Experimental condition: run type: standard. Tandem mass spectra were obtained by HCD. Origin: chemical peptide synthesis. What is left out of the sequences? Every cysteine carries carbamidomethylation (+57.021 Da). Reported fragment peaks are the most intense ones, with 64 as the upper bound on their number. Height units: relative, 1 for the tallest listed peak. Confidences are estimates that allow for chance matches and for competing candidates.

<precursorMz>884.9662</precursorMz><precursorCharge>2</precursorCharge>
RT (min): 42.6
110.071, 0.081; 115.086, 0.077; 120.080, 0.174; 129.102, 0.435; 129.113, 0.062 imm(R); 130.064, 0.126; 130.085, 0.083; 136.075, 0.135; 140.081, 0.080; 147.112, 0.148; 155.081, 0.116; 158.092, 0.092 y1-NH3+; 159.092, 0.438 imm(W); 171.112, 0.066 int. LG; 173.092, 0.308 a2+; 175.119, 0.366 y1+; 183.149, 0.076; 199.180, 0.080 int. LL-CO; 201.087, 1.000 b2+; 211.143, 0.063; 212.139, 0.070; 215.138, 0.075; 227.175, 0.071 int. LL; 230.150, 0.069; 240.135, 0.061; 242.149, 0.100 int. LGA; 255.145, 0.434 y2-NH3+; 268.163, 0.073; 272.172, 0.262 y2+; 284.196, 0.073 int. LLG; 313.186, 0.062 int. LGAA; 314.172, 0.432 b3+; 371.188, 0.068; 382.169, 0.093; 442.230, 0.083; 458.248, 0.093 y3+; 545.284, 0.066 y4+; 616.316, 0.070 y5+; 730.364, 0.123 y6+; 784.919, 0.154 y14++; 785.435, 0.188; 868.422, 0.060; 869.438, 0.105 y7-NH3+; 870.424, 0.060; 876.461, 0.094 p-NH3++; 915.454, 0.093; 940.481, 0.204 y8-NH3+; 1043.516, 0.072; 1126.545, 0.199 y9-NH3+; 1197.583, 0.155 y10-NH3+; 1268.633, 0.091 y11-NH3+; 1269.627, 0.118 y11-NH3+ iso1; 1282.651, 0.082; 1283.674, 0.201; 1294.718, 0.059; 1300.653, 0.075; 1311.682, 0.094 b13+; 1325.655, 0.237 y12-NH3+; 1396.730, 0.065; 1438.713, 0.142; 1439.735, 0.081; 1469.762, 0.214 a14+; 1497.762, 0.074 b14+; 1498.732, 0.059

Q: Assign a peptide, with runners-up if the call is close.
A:
1) AELLGAAWARNASWPR (prob. 99%)